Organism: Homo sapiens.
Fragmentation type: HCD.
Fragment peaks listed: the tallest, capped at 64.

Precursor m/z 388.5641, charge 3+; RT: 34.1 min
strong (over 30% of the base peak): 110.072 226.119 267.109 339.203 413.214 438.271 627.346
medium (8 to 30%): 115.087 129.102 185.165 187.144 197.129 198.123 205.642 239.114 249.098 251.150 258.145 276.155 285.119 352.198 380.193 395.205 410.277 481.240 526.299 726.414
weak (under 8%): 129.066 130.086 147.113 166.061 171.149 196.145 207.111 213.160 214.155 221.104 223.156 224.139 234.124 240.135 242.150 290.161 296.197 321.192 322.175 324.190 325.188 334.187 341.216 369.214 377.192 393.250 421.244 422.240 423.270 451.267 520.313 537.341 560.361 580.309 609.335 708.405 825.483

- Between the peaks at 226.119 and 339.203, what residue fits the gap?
  Subtraction gives 113.084, which matches the residue mass of leucine or isoleucine (L/I) (113.084).

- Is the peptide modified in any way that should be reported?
  No.

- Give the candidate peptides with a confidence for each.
    PQLVVTLHEK | 99%

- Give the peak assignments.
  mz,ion
110.072,immonium H
129.102,y1-H2O
130.086,y1-NH3
147.113,y1
185.165,LV-CO internal
198.123,a2
207.111,y3++
213.160,LV internal
214.155,QL-CO internal
223.156,LH-CO internal
226.119,b2
239.114,HE-CO internal
242.150,QL internal
249.098,HE-H2O internal
251.150,LH internal
258.145,y2-H2O
267.109,HE internal
276.155,y2
321.192,b3-H2O
322.175,b3-NH3
334.187,TLH-H2O internal
339.203,b3
341.216,QLV internal
352.198,TLH internal
380.193,LHE internal
395.205,y3-H2O
410.277,a4
413.214,y3
421.244,b4-NH3
438.271,b4
451.267,VTLH internal
481.240,TLHE internal
520.313,b5-NH3
526.299,y4
537.341,b5
609.335,y5-H2O
627.346,y5
708.405,y6-H2O
726.414,y6
825.483,y7

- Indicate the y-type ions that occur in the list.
  y1, y2, y3, y4, y5, y6 and y7.

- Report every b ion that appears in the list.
  b2, b3, b4 and b5.

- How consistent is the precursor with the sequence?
  Computed m/z 388.5643, giving -0.5 ppm error.